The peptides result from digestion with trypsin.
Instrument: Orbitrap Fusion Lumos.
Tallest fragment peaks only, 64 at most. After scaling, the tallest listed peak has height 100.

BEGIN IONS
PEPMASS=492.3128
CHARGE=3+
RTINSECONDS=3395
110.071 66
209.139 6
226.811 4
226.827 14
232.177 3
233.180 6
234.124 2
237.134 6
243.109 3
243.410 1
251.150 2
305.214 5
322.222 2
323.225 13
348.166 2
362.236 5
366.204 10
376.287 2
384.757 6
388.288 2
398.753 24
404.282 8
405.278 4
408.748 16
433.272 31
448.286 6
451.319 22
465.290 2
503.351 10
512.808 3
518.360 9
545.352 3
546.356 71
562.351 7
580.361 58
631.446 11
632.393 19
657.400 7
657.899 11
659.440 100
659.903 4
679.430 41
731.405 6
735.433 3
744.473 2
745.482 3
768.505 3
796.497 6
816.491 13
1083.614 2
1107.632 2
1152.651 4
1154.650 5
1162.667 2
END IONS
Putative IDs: {"(+304.21)-GALLHVEK(+304.21)": "99%"}
Elemental formula: C55[13C]14H117N13[15N]4O17 | Theoretical neutral mass: 1473.9164 Da | Matched intensity: 76% | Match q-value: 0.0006 | Order not fixed by the main ion series: none
Peak labels:
mz,ion
451.319,y1
580.361,y2
679.430,y3
816.491,y4
408.748,y4^2
465.290,y5^2
362.236,b1
433.272,b2
546.356,b3
659.440,b4
796.497,b5
398.753,b5^2
448.286,b6^2
512.808,b7^2
562.351,y2-H2O
405.278,a2
518.360,a3
631.446,a4
768.505,a5
209.139,internal HV-CO
237.134,internal HV
251.150,internal LH
110.071,H immonium
305.214,intact tag